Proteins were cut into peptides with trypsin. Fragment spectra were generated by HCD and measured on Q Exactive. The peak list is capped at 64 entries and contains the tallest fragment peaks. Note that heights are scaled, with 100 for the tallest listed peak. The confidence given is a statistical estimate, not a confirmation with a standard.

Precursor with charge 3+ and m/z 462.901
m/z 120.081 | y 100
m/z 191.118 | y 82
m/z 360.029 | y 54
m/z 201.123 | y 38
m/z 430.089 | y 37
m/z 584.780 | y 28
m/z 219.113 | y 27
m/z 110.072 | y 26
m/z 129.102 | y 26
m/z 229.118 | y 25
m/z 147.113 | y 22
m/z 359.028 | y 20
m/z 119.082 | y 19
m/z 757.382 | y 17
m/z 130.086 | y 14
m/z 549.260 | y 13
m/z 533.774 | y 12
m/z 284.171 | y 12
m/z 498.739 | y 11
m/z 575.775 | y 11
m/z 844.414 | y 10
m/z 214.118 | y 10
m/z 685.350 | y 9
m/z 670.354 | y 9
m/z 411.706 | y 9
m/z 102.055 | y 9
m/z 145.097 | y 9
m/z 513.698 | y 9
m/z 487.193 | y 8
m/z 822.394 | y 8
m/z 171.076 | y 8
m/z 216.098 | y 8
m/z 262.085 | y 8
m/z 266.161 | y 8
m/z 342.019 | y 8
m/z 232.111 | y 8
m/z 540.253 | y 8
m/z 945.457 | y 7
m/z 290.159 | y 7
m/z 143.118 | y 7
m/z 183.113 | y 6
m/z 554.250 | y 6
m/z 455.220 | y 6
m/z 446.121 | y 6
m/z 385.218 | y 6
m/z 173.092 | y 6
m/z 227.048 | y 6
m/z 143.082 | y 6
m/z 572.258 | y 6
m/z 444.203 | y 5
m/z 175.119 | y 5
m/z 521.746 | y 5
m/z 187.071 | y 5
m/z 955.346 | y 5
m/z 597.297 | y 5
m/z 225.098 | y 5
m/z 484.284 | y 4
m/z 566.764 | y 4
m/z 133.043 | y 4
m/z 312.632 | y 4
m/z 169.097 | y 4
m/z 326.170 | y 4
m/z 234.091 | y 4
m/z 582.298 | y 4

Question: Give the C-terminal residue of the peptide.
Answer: The residue is lysine (K).

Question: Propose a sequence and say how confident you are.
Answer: VEVNTSSGEVTHK
Conf.: 99%
Lower-ranked matches: -

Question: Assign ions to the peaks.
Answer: 147.11 y1, 284.17 y2, 385.22 y3, 484.28 y4, 670.35 y6, 757.38 y7, 844.41 y8, 945.46 y9, 229.12 b2, 129.10 y1-H2O, 130.09 y1-NH3, 266.16 y2-H2O, 521.75 y10-NH3++, 201.12 a2, 102.06 E immonium, 110.07 H immonium

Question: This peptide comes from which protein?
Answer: PH-interacting protein (Phip, Q8VDD9), residues 1645 to 1657.

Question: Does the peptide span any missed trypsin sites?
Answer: Missed cleavages: none.

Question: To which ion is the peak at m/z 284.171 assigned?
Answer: m/z 284.171: y2, the last 2 residues (HK), charge 1+.

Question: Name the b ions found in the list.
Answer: b2.